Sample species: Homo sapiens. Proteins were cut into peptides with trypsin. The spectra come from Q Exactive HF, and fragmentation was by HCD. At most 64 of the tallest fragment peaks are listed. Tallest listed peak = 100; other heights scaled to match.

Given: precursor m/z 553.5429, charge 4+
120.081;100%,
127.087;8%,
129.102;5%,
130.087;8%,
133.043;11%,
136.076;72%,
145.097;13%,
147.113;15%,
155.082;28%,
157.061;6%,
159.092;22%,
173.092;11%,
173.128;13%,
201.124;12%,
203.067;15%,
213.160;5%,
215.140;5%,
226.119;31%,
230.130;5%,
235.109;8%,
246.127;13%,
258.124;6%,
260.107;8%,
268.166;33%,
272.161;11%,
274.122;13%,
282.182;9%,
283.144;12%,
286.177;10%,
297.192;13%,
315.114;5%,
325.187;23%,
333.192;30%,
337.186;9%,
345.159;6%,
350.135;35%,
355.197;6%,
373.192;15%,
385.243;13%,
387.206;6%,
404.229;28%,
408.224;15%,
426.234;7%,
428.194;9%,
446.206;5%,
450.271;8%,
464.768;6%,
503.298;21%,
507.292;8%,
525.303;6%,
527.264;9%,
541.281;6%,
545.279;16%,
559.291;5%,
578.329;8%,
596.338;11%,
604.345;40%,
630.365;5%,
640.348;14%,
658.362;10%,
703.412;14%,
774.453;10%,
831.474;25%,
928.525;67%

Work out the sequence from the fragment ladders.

Precursor m/z 553.5429, charge 4+, neutral mass 2210.142 Da.

y series, read from the C-terminus, starting from water plus a proton (19.018):
y1 147.113: +128.095 = K
y2 333.192: +186.079 = W
y3 404.229: +71.037 = A
y4 503.298: +99.069 = V
y5 604.345: +101.047 = T
y6 703.412: +99.067 = V
y7 774.453: +71.041 = A
y8 831.474: +57.021 = G
y9 928.525: +97.051 = P
Difference between MH+ and the last y ion: 1282.62 = a gap of unknown composition

The b-ion series, read from the N-terminus, with a start of 1.007 (one proton):
b2 173.092: +172.085 = a gap that fits A + T (order open)
b3 286.177: +113.085 = L/I
b4 385.243: +99.066 = V
b5 545.279: +160.036 = C(+57.02)
b6 658.362: +113.083 = L/I

From b 658.362, y 928.525 and the neutral mass: 625.27 = a gap of unknown composition

The steps fix [gap 172.085]LVC(cam)L[gap 625.27]PGAVTVAWK, where a mass stands for residues that they leave open. Leu and Ile weigh the same, so both are written L.

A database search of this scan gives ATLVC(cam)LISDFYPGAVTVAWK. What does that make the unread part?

- AT: calculated 172.085, observed 172.085
- ISDFY: calculated 625.275, observed 625.27
The whole peptide comes to 2210.145 Da, against 2210.142 measured.

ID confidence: confident, 99%
Interpreted peaks:
  147.11 y1 +K
  333.19 y2 +W
  404.23 y3 +A
  503.30 y4 +V
  604.35 y5 +T
  703.41 y6 +V
  774.45 y7 +A
  831.47 y8 +G
  928.53 y9 +P
  464.77 y9^2+
  173.09 b2 +AT
  286.18 b3 +L
  385.24 b4 +V
  545.28 b5 +C(cam)
  658.36 b6 +L
  129.10 y1-H2O
  130.09 y1-NH3
  387.21 y3-NH3
  155.08 b2-H2O
  268.17 b3-H2O
  527.26 b5-H2O
  640.35 b6-H2O
  145.10 a2
  630.37 a6
  173.13 IS-CO internal
  201.12 IS internal
  203.07 SD internal
  213.16 LV internal
  215.14 TL internal
  226.12 PGA internal
  230.13 AW-CO internal
  246.13 C(cam)L-CO internal
  258.12 AW internal
  260.11 VC(cam) internal
  272.16 AVT internal
  274.12 C(cam)L internal
  325.19 PGAV internal
  350.14 SDF internal
  373.19 LVC(cam) internal
  426.23 PGAVT internal
  525.30 PGAVTV internal
  120.08 imm. F
  133.04 imm. C(cam)
  136.08 imm. Y
  159.09 imm. W